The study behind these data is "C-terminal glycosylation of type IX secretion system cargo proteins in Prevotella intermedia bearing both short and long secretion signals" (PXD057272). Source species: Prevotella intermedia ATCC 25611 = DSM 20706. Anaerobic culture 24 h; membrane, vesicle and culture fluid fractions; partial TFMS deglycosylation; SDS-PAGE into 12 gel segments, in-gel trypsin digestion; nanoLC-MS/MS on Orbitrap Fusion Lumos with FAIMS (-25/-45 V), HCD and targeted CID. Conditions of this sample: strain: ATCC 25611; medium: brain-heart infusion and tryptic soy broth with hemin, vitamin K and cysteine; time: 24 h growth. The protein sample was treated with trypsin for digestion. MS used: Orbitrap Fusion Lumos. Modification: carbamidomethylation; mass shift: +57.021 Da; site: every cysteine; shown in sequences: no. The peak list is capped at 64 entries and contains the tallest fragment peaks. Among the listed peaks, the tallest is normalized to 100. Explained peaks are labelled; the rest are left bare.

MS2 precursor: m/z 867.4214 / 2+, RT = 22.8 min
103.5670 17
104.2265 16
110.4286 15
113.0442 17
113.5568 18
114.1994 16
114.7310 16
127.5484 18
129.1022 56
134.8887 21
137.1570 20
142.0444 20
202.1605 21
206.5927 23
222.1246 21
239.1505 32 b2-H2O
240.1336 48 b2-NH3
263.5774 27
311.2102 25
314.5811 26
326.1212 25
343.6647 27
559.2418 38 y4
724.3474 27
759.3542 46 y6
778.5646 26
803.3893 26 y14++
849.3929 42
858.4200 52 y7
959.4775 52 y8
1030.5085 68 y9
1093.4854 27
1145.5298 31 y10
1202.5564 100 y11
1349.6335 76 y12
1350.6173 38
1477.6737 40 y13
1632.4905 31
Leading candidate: QKQFGDATVTVCHSR 99%
PTMs: only the fixed ones
Precursor error: -1.9 ppm
Neutral mass: 1732.828 Da
Order not shown by the fragments: T10-V11, C12-R15